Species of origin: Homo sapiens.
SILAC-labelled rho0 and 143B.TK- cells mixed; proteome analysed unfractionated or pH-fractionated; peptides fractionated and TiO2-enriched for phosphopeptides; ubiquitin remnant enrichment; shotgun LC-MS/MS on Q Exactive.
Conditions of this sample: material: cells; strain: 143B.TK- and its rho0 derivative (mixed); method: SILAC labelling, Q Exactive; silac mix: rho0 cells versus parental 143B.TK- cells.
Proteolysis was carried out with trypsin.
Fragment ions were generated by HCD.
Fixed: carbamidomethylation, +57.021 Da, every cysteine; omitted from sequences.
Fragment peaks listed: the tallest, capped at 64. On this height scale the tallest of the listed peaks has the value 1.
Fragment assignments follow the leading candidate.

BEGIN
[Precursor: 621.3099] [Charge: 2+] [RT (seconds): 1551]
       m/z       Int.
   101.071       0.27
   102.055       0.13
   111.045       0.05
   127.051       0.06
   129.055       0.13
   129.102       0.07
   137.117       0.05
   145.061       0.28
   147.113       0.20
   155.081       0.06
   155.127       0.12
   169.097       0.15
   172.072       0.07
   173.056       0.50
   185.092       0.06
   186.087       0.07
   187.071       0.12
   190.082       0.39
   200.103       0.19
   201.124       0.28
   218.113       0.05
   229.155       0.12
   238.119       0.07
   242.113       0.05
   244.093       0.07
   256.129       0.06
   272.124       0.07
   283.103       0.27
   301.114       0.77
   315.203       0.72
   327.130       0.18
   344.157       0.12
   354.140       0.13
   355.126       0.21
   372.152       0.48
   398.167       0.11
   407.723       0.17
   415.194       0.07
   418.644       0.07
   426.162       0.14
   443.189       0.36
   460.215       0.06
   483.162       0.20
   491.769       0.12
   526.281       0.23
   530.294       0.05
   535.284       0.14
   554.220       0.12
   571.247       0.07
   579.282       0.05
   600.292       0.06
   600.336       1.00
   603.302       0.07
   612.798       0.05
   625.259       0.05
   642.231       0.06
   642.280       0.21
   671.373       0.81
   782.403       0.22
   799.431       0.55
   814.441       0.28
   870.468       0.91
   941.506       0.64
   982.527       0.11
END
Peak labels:
- 147.113: y1 +K
- 315.203: y3 +PA
- 600.336: y6 +PST
- 671.373: y7 +A
- 799.431: y8 +Q
- 870.468: y9 +A
- 941.506: y10 +A
- 535.284: y11²⁺ +Q
- 173.056: b2 +N[Deamidated]G
- 301.114: b3 +Q
- 372.152: b4 +A
- 443.189: b5 +A
- 571.247: b6 +Q
- 642.280: b7 +A
- 129.102: y1-H2O
- 201.124: y2-NH3
- 782.403: y8-NH3
- 526.281: y11-H2O²⁺
- 283.103: b3-H2O
- 354.140: b4-H2O
- 355.126: b4-NH3
- 426.162: b5-NH3
- 554.220: b6-NH3
- 625.259: b7-NH3
- 145.061: a2
- 344.157: a4
- 415.194: a5
- 612.798: parent-NH3²⁺
- 169.097: AP internal
- 185.092: PS internal
- 186.087: GQ internal
- 200.103: QA internal
- 238.119: APS-H2O internal
- 256.129: APS internal
- 101.071: Imm-Q
Rank 1: N[Deamidated]GQAAQAPSTPAK
Confidence in the match: 98%
Molecular formula: C51H84N16O20
Calculated monoisotopic mass: 1240.6048 Da
Precursor error: +0.4 ppm
Explained intensity: 77%
Protein's organism: Homo sapiens
Precursor neutral mass: 1240.605 Da